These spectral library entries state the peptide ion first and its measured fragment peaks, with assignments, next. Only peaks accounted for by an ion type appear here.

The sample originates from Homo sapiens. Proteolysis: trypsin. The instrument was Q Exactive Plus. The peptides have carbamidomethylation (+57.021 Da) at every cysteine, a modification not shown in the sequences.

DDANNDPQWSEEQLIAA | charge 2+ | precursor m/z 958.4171
159.090:56 <imm. W>
161.092:33 <y2>
231.061:64 <b2>
274.175:23 <y3>
302.096:42 <b3>
341.145:16 <int. DPQ>
344.120:46 <int. NND>
346.123:49 <int. SEE>
369.140:33 <int. EEQ-H2O>
387.150:27 <int. EEQ>
398.129:25 <b4-H2O>
412.197:57 <int. PQW>
415.154:55 <int. DANN>
416.136:32 <b4>
474.182:48 <int. SEEQ>
499.229:25 <int. PQWS>
513.154:36 <b5-NH3>
527.223:18 <int. DPQW>
530.183:47 <b5>
532.204:23 <int. WSEE>
628.183:69 <b6-NH3>
628.272:24 <int. PQWSE>
645.209:100 <b6>
757.312:58 <int. PQWSEE>
853.291:40 <b8-NH3>
870.317:52 <b8>
1039.369:69 <b9-NH3>
1056.402:97 <b9>
Confidence: 99%